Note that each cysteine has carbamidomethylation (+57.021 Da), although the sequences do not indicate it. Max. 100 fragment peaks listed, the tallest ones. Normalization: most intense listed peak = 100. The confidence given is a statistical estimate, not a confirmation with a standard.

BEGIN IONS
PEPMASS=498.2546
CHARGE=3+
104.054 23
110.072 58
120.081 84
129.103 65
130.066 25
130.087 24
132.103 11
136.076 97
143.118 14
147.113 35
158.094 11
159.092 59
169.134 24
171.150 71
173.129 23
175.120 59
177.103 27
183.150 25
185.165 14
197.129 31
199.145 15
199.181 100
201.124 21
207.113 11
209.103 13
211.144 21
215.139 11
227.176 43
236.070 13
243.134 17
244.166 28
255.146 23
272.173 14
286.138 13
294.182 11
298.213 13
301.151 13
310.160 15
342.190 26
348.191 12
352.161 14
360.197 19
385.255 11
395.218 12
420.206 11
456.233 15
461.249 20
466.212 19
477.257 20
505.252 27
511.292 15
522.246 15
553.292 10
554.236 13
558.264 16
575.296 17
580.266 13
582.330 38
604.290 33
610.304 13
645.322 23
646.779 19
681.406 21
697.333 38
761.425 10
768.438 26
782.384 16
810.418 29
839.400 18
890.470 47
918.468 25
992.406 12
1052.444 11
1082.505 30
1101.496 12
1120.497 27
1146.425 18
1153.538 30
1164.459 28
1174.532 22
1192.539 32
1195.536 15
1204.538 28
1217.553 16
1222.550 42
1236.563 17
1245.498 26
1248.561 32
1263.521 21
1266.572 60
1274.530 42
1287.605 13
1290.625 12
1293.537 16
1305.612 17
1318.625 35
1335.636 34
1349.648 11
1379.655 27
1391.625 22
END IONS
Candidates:
1) LLAVGPLSENTGQR with a potassium ion in place of a proton (+37.956 Da) (unlocalised) (prob. 0.90)
Species: Sordaria macrospora
Fragment annotation: 199.181: a(2) | 1266.572: y(12) | 175.120: y(1) | 890.470: a(9) | 227.176: b(2) | 1318.625: b(13) | 1248.561: y(12)-H2O | 1379.655: y(13) | 342.190: y(3)-H2O | 918.468: b(9) | 461.249: y(4) | 360.197: y(3) | 575.296: y(5) | 558.264: y(5)-NH3 | 1195.536: y(11) | 298.213: b(3) | 158.094: y(1)-NH3

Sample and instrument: Sample organism: Sordaria macrospora. Sample conditions: material: mycelium; medium: Sordaria Westergaard's medium with 50 nM biotin and 40 mg/L arginine; time: 4 days growth; treatment: biotin boost 10 µM, 30 min; extract: biotin affinity purification (Strep-Tactin). Digested with trypsin. The experiment used Q Exactive HF as its mass spectrometer. Note that fragments of known charge are reported as if singly charged.